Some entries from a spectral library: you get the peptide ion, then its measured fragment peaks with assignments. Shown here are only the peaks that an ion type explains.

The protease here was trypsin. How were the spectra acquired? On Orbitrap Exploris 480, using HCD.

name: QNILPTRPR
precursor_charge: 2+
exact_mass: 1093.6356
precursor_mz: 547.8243
mz_array: [101.071, 112.087, 175.119, 225.099, 226.082, 243.108, 272.171, 313.689, 338.181, 339.167, 356.193, 538.819, 539.313, 609.346, 626.375, 722.425, 739.454, 823.475, 852.551]
intensity_array: [169, 76, 449, 113, 78, 362, 296, 88, 99, 193, 376, 478, 999, 392, 732, 102, 257, 71, 125]
ion: ["a1", "immonium R-17", "y1", "b2-18", "b2-17", "b2", "y2", "y5(2+)", "b3-18", "b3-17", "b3", "precursor-18(2+)", "precursor-17(2+)", "y5-17", "y5", "y6-17", "y6", "b7", "y7"]
Posterior probability: 0.99

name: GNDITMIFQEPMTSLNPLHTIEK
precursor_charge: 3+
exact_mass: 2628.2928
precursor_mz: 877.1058
mz_array: [120.081, 147.112, 155.045, 172.072, 201.124, 233.095, 258.109, 258.145, 269.087, 270.072, 287.098, 330.166, 337.151, 346.179, 355.161, 372.187, 400.183, 405.177, 484.207, 490.286, 518.263, 614.261, 615.250, 627.348, 632.269, 728.332, 740.894, 745.355, 796.412, 805.417, 837.482, 860.931, 869.443, 942.978, 951.523, 999.523, 1064.613, 1065.050, 1115.569, 1151.634, 1252.693, 1463.758, 1480.783, 1609.823]
intensity_array: [153, 61, 60, 236, 92, 124, 105, 136, 89, 102, 999, 75, 53, 113, 158, 190, 144, 164, 50, 112, 54, 77, 92, 129, 93, 66, 209, 60, 74, 91, 317, 102, 108, 284, 197, 147, 58, 111, 215, 154, 114, 52, 748, 145]
ion: ["immonium F", "y1", "b2-17", "b2", "int. SL", "int. TM", "int. QE", "y2-18", "b3-18", "b3-17", "b3", "int. DIT", "int. QEP-18", "int. ITM", "int. QEP", "a4", "b4", "int. FQE", "b5-17", "y4", "int. IFQE", "b6-18", "b6-17", "y5", "b6", "b7-17", "y13(2+)", "b7", "y14-18(2+)", "y14(2+)", "y7", "y15-17(2+)", "y15(2+)", "y16(2+)", "y8", "y17(2+)", "y9", "y18(2+)", "y19(2+)", "y10", "y11", "y13-17", "y13", "y14"]
Posterior probability: 0.99

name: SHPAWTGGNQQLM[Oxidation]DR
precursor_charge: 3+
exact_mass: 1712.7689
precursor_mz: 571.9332
mz_array: [101.071, 110.071, 175.119, 225.098, 290.146, 393.187, 437.182, 486.267, 550.272, 579.266, 662.311, 678.325, 680.318, 737.343, 794.361]
intensity_array: [339, 999, 480, 796, 201, 237, 335, 222, 811, 254, 178, 433, 204, 182, 265]
ion: ["immonium Q", "immonium H", "y1", "b2", "y2", "b4", "y3", "y4-64", "y4", "b5", "b6-18", "y5", "b6", "b7", "b8"]
Posterior probability: 0.99